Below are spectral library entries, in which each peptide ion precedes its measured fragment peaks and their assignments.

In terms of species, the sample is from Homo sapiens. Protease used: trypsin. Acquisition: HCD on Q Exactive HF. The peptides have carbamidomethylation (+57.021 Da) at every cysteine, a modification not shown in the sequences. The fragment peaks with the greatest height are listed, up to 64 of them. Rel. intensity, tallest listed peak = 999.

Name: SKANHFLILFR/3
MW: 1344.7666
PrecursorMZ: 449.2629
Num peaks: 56
98.985 60
103.022 48
104.054 49
110.072 244 Imm-H
118.999 75
120.081 779 Imm-F
120.090 69
125.634 39
129.102 999
134.994 138
136.839 38
144.048 216
149.023 260
161.009 135
175.119 190 y_1
178.036 81
208.952 50
210.949 60
216.135 52 b_2
216.992 273
233.165 94
247.129 64
255.643 77
261.163 60
269.641 75 b_5(2+)
298.059 134
302.945 196
303.666 42
305.160 50 y_2-NH3
306.119 64
320.921 78
322.189 72 y_2
323.146 117 internal ANH
329.178 54
343.172 58 b_6(2+)
361.027 110
361.201 53
362.025 71
363.022 174
399.713 48 b_7(2+)
432.049 50
435.271 271 y_3
470.216 64 internal ANHF
473.288 136 y_7(2+)
521.249 57 b_5-NH3
521.791 58 y_8-NH3(2+)
538.274 255 b_5
548.360 451 y_4
549.355 105
557.313 86 y_9-NH3(2+)
565.826 75 y_9(2+)
581.381 49
583.299 64
661.441 486 y_5
685.347 49 b_6
808.508 288 y_6
Est. probability: 99%

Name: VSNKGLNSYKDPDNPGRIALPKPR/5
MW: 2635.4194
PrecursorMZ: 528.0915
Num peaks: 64
187.108 104 b_2
202.082 128
217.286 187
226.119 139
226.154 95
249.163 244 y_4(2+)
272.172 311 y_2
275.171 399
302.942 135
368.904 96 y_10(3+)
383.702 156
388.253 135
406.922 156 y_11(3+)
477.613 277 y_13(3+)
497.321 492 y_4
498.318 136
499.285 132
504.272 317
508.276 114 y_23(5+)
508.480 142 y_23(5+) M+1
524.687 134 parent-NH3(5+)
524.888 143 parent-NH3(5+) M+1
539.796 297
552.853 350 y_10(2+)
554.274 137
558.650 111 y_15(3+)
568.306 427
576.820 289
581.230 237
584.823 124
585.076 122
599.642 157
599.969 155
603.810 133 b_11(2+)
609.329 170
609.883 292 y_11(2+)
613.334 240
613.583 196
614.329 94
630.355 157
630.840 130
631.090 247
631.344 193
632.335 411
635.095 588
635.345 999
648.662 290
661.355 113
667.376 129
670.348 138
676.352 147 b_19(3+)
680.030 111 y_18(3+)
687.377 277
691.347 101
694.317 96
709.846 110 b_13(2+)
715.916 773 y_13(2+)
736.736 315 y_20(3+)
766.399 121
773.430 235 y_14(2+)
779.432 163 y_21(3+)
837.472 130 y_15(2+)
847.408 125
879.479 114 parent(3+)
Est. probability: 99%

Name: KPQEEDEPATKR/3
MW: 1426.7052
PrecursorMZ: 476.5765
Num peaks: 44
102.056 354 Imm-E
106.837 84
108.712 73
129.103 340
156.009 91
175.119 197 y_1
178.054 733
180.049 134
186.556 77
204.029 146
210.025 246
214.915 82
216.755 524
220.926 522
226.119 124 internal PQ
226.155 173 b_2
234.022 244
249.011 572
251.006 262
251.994 127
265.959 227
267.989 307
277.676 131 y_5-H2O(2+)
285.999 347
286.679 999 y_5(2+)
302.945 436
303.214 90 y_2
342.195 397 y_6-H2O(2+)
354.218 97
404.261 335 y_3
409.882 98
459.981 176
470.566 138
572.352 857 y_5
593.280 79
599.226 138
614.446 85
650.312 230 y_11(2+)
660.288 96
709.313 92 b_6-H2O
710.301 94 b_6-NH3
727.327 610 b_6
856.373 409 b_7
857.364 124
Est. probability: 99%

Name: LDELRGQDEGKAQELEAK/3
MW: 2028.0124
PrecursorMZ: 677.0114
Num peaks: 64
147.114 373 y_1
159.113 308
183.112 113
186.123 182 internal GK
197.128 79
200.140 142 y_2-H2O
201.124 245 a_2
210.026 77
218.150 999 y_2
229.118 296 b_2
302.934 332
302.978 198
323.681 229
329.145 114 internal AQE
329.184 152 y_3-H2O
347.191 101 y_3
358.160 105 b_3
450.234 371
451.231 79
458.758 95 y_8(2+)
460.279 138 y_4
487.269 268 y_9(2+)
542.787 248 y_10-H2O(2+)
549.299 210
551.792 244 y_10(2+)
562.640 110
589.320 181 y_5
595.299 99
600.975 241 y_16(3+)
601.651 86
627.344 149 b_5
646.352 682
648.343 89
656.828 181 b_12(2+)
671.010 189 parent-H2O(3+)
699.350 218
717.385 373 y_6
745.315 85
776.366 80 b_14-H2O(2+)
785.378 194 b_14(2+)
788.418 847 y_7
799.392 85
812.424 164 b_7
814.367 123
827.903 107
828.409 147
836.432 93 y_15(2+)
836.930 128 y_15(2+) M+1
841.920 166 b_15(2+)
843.457 105
892.461 110 y_16-NH3(2+)
897.935 98 b_16-NH3(2+)
900.959 226 y_16(2+)
906.443 228 b_16(2+)
927.459 802 b_8
943.418 92
949.965 152 y_17-NH3(2+)
958.478 435 y_17(2+)
973.522 119 y_9
1028.490 82
1056.497 415 b_9
1113.521 363 b_10
1130.535 182
1241.621 124 b_11
Est. probability: 99%